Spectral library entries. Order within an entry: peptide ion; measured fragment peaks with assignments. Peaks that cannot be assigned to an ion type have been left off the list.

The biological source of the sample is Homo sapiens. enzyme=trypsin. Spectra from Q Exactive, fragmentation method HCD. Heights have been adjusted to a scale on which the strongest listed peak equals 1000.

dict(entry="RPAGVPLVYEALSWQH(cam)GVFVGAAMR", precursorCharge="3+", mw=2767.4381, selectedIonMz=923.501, data={110.072: (343, "imm H"), 120.082: (593, "imm F"), 136.076: (926, "imm Y"), 157.109: (433, "y1-H2O"), 159.092: (681, "imm W"), 175.120: (968, "y1"), 201.124: (243, "internal-LS"), 481.291: (293, "b5"), 505.257: (543, "y5"), 541.806: (564, "b10++"), 551.288: (704, "y10++"), 604.329: (231, "y6"), 615.317: (344, "y11++"), 708.358: (406, "y12++"), 751.396: (528, "y7"), 751.875: (424, "y13++"), 752.381: (454, "y13++ isotope"), 790.501: (517, "b8"), 850.465: (224, "y8"), 907.488: (954, "y9"), 917.496: (496, "precursor-H2O+++"), 917.823: (1000, "precursor-NH3+++"), 931.497: (230, "b16++"), 1009.543: (213, "b18++"), 1082.609: (219, "b10"), 1101.570: (593, "y10"), 1153.643: (254, "b11"), 1229.627: (297, "y11"), 1502.743: (221, "y13")})
Confidence: 0.90